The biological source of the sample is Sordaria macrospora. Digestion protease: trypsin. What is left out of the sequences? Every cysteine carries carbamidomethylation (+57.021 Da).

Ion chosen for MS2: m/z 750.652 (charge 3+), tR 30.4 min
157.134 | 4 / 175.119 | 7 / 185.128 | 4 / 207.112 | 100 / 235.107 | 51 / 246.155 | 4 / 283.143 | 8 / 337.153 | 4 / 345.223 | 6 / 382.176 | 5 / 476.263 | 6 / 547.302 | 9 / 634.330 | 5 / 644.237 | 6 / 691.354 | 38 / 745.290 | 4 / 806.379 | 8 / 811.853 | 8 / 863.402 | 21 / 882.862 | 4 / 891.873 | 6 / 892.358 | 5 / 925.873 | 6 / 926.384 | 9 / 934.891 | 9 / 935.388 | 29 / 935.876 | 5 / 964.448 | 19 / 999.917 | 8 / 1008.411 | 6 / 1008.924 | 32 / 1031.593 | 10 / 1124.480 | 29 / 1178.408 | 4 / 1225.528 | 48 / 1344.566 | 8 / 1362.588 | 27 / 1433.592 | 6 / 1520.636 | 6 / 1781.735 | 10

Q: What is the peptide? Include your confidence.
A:
#1 AYFSCTSAHTCTGDGSAMVAR (prob. 0.99)

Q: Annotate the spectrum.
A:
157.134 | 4 none / 175.119 | 7 y1 / 185.128 | 4 none / 207.112 | 100 a2 / 235.107 | 51 b2 / 246.155 | 4 y2 / 283.143 | 8 none / 337.153 | 4 none / 345.223 | 6 y3 / 382.176 | 5 b3 / 476.263 | 6 y4 / 547.302 | 9 y5 / 634.330 | 5 y6 / 644.237 | 6 none / 691.354 | 38 y7 / 745.290 | 4 none / 806.379 | 8 y8 / 811.853 | 8 none / 863.402 | 21 y9 / 882.862 | 4 y17-NH3++ / 891.873 | 6 none / 892.358 | 5 none / 925.873 | 6 y18-H2O++ / 926.384 | 9 none / 934.891 | 9 y18++ / 935.388 | 29 none / 935.876 | 5 none / 964.448 | 19 y10 / 999.917 | 8 none / 1008.411 | 6 y19++ / 1008.924 | 32 none / 1031.593 | 10 none / 1124.480 | 29 y11 / 1178.408 | 4 none / 1225.528 | 48 y12 / 1344.566 | 8 y13-H2O / 1362.588 | 27 y13 / 1433.592 | 6 none / 1520.636 | 6 none / 1781.735 | 10 y17

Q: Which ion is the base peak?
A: The annotation at m/z 207.112 is a2, which stands for the first 2 residues (AY), charge 1+, minus CO.

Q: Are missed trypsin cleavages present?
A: No site was missed.

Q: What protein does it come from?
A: Succinate dehydrogenase [ubiquinone] flavoprotein subunit, mitochondrial (SMACR_01605, A0A8S9A099), residues 263 to 283.